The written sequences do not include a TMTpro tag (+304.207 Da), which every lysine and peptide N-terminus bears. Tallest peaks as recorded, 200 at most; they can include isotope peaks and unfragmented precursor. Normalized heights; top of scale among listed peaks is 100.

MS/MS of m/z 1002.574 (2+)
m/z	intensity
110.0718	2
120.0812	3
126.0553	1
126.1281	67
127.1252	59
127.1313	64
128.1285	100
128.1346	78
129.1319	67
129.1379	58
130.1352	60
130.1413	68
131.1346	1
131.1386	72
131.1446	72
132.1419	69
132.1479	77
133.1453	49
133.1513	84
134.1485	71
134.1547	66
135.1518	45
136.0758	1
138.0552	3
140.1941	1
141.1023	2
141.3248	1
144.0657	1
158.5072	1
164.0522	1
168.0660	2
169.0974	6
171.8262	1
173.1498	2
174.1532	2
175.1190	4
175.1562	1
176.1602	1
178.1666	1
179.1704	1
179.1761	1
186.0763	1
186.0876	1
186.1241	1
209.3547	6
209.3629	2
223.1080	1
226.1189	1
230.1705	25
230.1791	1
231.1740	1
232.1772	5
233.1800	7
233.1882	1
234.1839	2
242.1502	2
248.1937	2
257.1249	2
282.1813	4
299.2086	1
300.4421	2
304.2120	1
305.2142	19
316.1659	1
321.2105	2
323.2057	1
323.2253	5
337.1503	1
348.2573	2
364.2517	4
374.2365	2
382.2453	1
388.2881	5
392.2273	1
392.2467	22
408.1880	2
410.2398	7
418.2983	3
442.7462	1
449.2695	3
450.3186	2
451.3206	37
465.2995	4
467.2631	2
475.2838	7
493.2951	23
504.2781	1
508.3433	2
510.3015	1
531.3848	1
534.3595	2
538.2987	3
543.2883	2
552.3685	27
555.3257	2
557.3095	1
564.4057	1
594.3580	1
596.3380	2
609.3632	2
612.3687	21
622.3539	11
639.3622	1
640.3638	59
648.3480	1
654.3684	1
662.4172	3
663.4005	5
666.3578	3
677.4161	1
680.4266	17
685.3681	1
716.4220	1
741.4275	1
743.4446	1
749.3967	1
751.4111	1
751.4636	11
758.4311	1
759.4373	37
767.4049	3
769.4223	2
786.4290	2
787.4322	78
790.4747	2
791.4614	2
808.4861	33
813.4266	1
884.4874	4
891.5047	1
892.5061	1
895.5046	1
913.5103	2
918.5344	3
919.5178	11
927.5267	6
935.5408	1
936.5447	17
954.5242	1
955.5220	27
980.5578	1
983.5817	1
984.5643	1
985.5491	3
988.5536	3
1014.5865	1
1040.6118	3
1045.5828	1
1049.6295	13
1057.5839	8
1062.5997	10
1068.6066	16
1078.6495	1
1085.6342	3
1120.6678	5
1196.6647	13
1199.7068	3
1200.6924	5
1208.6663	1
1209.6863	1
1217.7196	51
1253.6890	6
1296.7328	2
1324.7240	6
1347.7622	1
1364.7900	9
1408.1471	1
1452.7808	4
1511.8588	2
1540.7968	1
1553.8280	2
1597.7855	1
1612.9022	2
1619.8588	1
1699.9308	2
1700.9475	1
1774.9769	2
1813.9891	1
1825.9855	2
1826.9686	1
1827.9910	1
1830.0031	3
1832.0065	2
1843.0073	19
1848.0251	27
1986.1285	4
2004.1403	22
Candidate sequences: {"STFFPALQGAQTK": "almost certain"}
Modifications: only the fixed ones
Chemical formula: C80[13C]14H148N18[15N]4O25
Theoretical neutral mass: 2003.1337 Da
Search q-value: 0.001
Protein match: Tryptophan--tRNA ligase, cytoplasmic (WARS1, P23381)
Residues: 337-349
Order taken from the database: none
Labelled peaks:
120.0812,imm. F
126.1281,reporter
127.1252,reporter
127.1313,reporter
128.1285,reporter
128.1346,reporter
129.1319,reporter
129.1379,reporter
130.1352,reporter
130.1413,reporter
131.1346,reporter
131.1386,reporter
131.1446,reporter
132.1419,reporter
132.1479,reporter
133.1453,reporter
133.1513,reporter
134.1485,reporter
134.1547,reporter
135.1518,reporter
141.1023,PA-CO internal
169.0974,PA internal
186.0876,QG internal
242.1502,LQ internal
257.1249,QGA internal
282.1813,PAL internal
305.2142,cleaved tag
316.1659,FPA internal
364.2517,a1
392.2467,b1
410.2398,PALQ internal
451.3206,y1
465.2995,a2
467.2631,PALQG internal
475.2838,b2-H2O
493.2951,b2
534.3595,y2-H2O
538.2987,PALQGA internal
552.3685,y2
609.3632,y9++
612.3687,a3
622.3539,b3-H2O
640.3638,b3
662.4172,y3-H2O
663.4005,y3-NH3
680.4266,y3
751.4636,y4
759.4373,a4
769.4223,b4-H2O
787.4322,b4
790.4747,y5-H2O
791.4614,y5-NH3
808.4861,y5
884.4874,b5
918.5344,y6-H2O
919.5178,y6-NH3
927.5267,a6
936.5447,y6
955.5220,b6
1040.6118,a7
1049.6295,y7
1068.6066,b7
1120.6678,y8
1196.6647,b8
1199.7068,y9-H2O
1200.6924,y9-NH3
1217.7196,y9
1253.6890,b9
1296.7328,a10
1324.7240,b10
1347.7622,y10-NH3
1364.7900,y10
1452.7808,b11
1511.8588,y11
1553.8280,b12
1612.9022,y12
2004.1403,precursor

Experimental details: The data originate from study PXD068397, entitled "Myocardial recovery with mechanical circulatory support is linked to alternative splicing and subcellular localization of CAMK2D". The material is from Homo sapiens. The protease used was trypsin. The spectra were recorded on Q Exactive HF-X. Multiply charged fragments may be listed at their singly charged m/z, since the data were charge-deconvoluted.